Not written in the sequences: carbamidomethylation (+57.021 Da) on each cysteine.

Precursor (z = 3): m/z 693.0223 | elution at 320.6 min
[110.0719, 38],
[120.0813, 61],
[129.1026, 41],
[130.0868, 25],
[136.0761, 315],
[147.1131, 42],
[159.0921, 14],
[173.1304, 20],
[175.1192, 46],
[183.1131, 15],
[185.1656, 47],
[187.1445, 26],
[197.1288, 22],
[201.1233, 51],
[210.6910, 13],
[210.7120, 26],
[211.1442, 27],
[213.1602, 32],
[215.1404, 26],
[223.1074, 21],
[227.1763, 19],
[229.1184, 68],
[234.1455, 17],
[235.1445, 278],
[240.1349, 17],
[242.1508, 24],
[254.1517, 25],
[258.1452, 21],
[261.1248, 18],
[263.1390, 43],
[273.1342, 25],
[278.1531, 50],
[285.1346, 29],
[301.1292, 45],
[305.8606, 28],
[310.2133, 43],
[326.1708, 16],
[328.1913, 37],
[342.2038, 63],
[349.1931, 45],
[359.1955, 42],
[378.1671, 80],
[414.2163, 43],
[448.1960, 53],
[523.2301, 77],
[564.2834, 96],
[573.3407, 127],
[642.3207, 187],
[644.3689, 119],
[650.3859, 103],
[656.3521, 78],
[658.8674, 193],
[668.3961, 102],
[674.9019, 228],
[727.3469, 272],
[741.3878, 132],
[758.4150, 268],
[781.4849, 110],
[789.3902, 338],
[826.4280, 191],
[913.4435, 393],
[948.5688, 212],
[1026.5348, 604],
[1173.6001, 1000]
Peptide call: YVDLLYHFISVYNTAMK
Est. probability: 99%
Modifications: none; Molecular formula: C99H145N21O26S; Precursor mass error: +2.9 ppm; Explained intensity: 59%; Cleavages seen: 11 of 16; Taxon: Toxoplasma gondii; Neutral mass: 2076.045 Da
Matched peaks:
  110.0719 immonium H
  120.0813 immonium F
  129.1026 y1-H2O
  130.0868 y1-NH3
  136.0761 immonium Y
  147.1131 y1
  173.1304 int IS-CO
  183.1131 int IS-H2O
  201.1233 int IS
  227.1763 int LL
  229.1184 int DL
  235.1445 a2
  261.1248 y2-NH3
  263.1390 b2
  273.1342 int YH-CO
  278.1531 y2
  285.1346 int HF
  301.1292 int YH
  342.2038 int DLL
  349.1931 y3
  378.1671 b3
  414.2163 int LYH
  448.1960 int YHF
  564.2834 y5
  727.3469 y6
  826.4280 y7
  913.4435 y8
  1026.5348 y9
  1173.6001 y10

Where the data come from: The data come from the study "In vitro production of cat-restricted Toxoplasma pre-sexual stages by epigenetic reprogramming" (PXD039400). The study's record names Homo sapiens and Toxoplasma gondii RH. Sample conditions: strain: RH AP2XII-1 mAID / AP2XI-2 mAID; material: infected human foreskin fibroblast cells; genotype: AP2XII-1 and AP2XI-2 conditional double knockdown (auxin-inducible degron); treatment: indole-3-acetic acid (AP2 depletion); time: 48 h; medium: DMEM with 10% fetal bovine serum. Digestion enzyme: trypsin. The mass spectrometer was Q Exactive HF.